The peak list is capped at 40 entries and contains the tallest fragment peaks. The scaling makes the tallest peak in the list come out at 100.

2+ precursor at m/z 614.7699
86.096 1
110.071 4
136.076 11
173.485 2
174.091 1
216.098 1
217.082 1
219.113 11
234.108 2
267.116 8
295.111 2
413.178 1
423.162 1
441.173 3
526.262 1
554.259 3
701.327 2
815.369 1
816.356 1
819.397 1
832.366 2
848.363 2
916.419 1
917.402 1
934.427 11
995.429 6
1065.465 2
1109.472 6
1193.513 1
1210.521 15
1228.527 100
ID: YMDTSHLFNT (0.99)
Formula: C54H77N13O18S; Theoretical neutral mass: 1227.5230 Da; Precursor error: +1.8 ppm; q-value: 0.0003; From protein: Protein PRRC2C (PRRC2C, Q9Y520); Location: 2391-2400; Observed mass: 1227.525 Da; Residues whose order the peaks leave open: T4-L7
Explained peaks: 86.096 = imm(L/I), 110.071 = imm(H), 136.076 = imm(Y), 216.098 = y2-H2O, 217.082 = y2-NH3, 234.108 = y2, 267.116 = a2, 295.111 = b2, 441.173 = internal-DTSH, 701.327 = y6-NH3, 819.397 = y7, 848.363 = b7, 916.419 = y8-H2O, 917.402 = y8-NH3, 934.427 = y8, 995.429 = b8, 1065.465 = y9, 1109.472 = b9, 1228.527 = p

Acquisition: The sample was sourced from Homo sapiens. The peptides under study were measured in the absence of a protease digestion step. Recorded on Orbitrap Fusion.